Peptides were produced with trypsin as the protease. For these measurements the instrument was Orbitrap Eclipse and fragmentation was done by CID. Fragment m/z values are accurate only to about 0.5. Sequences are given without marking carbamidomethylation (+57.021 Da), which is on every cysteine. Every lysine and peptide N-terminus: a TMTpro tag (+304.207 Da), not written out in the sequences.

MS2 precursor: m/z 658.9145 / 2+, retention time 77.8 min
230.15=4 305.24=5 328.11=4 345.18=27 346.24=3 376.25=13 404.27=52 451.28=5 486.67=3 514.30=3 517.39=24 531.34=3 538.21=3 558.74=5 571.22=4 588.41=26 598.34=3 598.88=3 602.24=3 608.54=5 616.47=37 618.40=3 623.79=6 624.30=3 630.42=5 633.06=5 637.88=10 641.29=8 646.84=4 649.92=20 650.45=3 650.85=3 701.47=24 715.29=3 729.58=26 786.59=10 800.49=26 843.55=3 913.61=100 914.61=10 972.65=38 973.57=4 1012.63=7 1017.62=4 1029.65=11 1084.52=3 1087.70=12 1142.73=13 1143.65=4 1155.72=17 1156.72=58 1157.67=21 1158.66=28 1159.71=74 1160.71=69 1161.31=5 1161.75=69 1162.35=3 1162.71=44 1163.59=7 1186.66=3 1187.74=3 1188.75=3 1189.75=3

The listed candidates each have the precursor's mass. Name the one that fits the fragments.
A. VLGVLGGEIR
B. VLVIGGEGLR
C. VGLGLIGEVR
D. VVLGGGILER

Answer: B
b and y ions matched in the spectrum: 9 for A, 15 for B, 4 for C and 5 for D.

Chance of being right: 99%
Fragment matches:
345.18	y3
376.25	a1
404.27	b1
514.30	y5-NH3
517.39	b2
531.34	y5
571.22	y6-NH3
588.41	y6 or a3
616.47	b3
649.92	p-H2O++
701.47	y7
729.58	b4
786.59	b5
800.49	y8
843.55	b6
913.61	y9
914.61	y9 13C
972.65	b7
973.57	b7 13C
1029.65	b8
1142.73	b9
1143.65	b9 13C